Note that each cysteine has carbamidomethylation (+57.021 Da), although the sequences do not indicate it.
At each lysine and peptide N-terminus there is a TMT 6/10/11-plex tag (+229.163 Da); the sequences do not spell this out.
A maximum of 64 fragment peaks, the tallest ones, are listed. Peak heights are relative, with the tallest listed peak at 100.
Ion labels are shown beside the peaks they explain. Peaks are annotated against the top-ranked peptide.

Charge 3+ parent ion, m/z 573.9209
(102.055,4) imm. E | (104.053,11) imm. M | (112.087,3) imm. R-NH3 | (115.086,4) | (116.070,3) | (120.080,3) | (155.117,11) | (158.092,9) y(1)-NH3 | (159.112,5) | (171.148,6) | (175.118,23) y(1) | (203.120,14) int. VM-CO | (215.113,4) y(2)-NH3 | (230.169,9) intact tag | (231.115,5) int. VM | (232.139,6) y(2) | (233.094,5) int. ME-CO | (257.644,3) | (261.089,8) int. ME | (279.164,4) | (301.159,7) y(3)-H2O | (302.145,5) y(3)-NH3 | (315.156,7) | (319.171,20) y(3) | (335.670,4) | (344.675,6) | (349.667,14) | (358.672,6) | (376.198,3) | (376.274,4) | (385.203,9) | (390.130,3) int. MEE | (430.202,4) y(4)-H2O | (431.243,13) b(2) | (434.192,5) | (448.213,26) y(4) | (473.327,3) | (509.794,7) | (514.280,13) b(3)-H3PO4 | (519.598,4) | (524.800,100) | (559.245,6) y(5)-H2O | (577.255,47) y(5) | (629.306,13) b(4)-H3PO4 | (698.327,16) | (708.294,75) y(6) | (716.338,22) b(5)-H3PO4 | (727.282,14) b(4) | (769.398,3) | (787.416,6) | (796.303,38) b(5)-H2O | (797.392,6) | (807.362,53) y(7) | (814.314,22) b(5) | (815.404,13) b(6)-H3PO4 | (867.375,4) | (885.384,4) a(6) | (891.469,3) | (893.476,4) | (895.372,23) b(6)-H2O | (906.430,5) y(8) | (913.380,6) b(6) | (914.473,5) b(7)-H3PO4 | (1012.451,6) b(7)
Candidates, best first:
1. SNT(ph)DSVVMEESGR, probable, 95%
Monoisotopic mass: 1718.7385 Da
Mass error: +1.4 ppm
Matched intensity: 68%
Backbone bonds with an ion: 10 of 12
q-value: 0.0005
Precursor neutral mass: 1718.741 Da
Order not fixed by the main ion series: S1-N2, T3-D4

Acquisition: Species: Danio rerio. Cleaved with trypsin. Data were collected with HCD fragmentation on Q Exactive Plus.